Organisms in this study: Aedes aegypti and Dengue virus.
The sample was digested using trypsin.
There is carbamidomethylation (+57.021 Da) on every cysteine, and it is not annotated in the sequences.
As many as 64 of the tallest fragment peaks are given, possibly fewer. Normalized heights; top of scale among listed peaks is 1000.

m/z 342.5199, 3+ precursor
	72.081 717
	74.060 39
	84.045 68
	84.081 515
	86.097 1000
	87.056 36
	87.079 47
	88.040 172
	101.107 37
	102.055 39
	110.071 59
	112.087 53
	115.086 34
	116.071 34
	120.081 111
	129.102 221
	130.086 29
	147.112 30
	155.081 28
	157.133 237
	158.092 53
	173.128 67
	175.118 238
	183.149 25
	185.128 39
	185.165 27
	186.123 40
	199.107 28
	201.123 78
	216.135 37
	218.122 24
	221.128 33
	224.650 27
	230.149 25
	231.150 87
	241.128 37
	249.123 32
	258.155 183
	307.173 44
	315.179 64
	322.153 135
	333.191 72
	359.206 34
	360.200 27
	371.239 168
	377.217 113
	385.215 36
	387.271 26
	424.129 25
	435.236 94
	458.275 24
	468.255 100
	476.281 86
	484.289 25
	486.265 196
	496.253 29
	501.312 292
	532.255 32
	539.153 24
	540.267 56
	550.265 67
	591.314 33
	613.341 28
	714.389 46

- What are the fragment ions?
  175.118 y1 +R
322.153 y2 +M(ox)
435.236 y3 +L
218.122 y3++
550.265 y4 +D
230.149 b2 +KT
377.217 b3 +F
476.281 b4 +V
591.314 b5 +D
158.092 y1-NH3
258.155 y2-CH4SO
371.239 y3-CH4SO
186.123 y3-CH4SO++
486.265 y4-CH4SO
532.255 y4-H2O
359.206 b3-H2O
458.275 b4-H2O
101.107 a1
221.128 int(TF-CO)
249.123 int(TF)
72.081 imm(V)
74.060 imm(T)
84.081 imm(K-NH3)
86.097 imm(L/I)
88.040 imm(D)
112.087 imm(R-NH3)
120.081 imm(F)

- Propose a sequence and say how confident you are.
  - KTFVDLM(ox)R, probability 99%

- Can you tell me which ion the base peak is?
  m/z 86.097, ion imm(L/I), the immonium ion of leucine or isoleucine.

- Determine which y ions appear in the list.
  y1, y2, y3 and y4.

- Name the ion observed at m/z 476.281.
  m/z 476.281: b4, the first 4 residues (KTFV), charge 1+.